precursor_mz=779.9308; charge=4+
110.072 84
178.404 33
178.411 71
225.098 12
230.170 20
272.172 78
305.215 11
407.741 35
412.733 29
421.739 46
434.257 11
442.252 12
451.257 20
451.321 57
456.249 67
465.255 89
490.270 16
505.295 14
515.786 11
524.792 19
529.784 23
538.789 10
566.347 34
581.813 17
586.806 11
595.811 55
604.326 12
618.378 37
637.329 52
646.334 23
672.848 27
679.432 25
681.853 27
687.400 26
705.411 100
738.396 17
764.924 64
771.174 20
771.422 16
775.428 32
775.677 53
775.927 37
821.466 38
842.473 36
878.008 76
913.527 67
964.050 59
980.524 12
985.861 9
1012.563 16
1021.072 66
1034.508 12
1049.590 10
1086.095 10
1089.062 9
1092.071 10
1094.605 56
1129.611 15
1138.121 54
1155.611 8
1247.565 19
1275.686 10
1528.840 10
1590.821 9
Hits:
1. (+304.21)-EALSHSFNTAIIPRPEGNAQLDK(+304.21): 0.99
PTMs: a TMTpro tag on the N-terminus and a TMTpro tag on K23 | Monoisotopic mass: 3115.6911 Da | Matched intensity: 78% | Bonds covered: 18 of 22 | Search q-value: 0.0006 | Stretches of unproven order: P13-R14, P15-E16, G17-A19
Fragment assignments: 110.072 [imm. H], 225.098 [internal SH], 305.215 [whole tag], 412.733 [b5-H2O^2], 421.739 [b5^2], 434.257 [b1], 451.321 [y1], 456.249 [b6-H2O^2], 465.255 [b6^2], 505.295 [b2], 529.784 [b7-H2O^2], 538.789 [b7^2], 566.347 [y2], 586.806 [b8-H2O^2], 595.811 [b8^2], 618.378 [b3], 637.329 [b9-H2O^2], 646.334 [b9^2], 672.848 [b10-H2O^2], 679.432 [y3], 681.853 [b10^2], 687.400 [b4-H2O], 705.411 [b4], 738.396 [b11^2], 764.924 [y11^2], 775.428 [p-H2O^4], 775.677 [p-NH3^4], 775.927 [p-NH3^4 M+1], 821.466 [y12^2], 842.473 [b5], 878.008 [y13^2], 913.527 [y14^2], 964.050 [y15^2], 1012.563 [y16-NH3^2], 1021.072 [y16^2], 1049.590 [y7], 1086.095 [y17-NH3^2], 1094.605 [y17^2], 1129.611 [y18-NH3^2], 1138.121 [y18^2], 1155.611 [b19^2], 1275.686 [y9], 1528.840 [y11]

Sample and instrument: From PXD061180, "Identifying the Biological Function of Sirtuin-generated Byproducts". The biological source of the sample is Homo sapiens. Sample details: strain: HCT116; material: cell lysate; extract: soluble fraction after 48-58 °C heat gradient; multiplexed treatments: water control, O-acetyl-ADP-ribose, ADP-ribose, nicotinamide, NAD, AMP (1 mM each). The digestion used trypsin. Spectra were acquired by HCD fragmentation; the instrument was Orbitrap Fusion Lumos.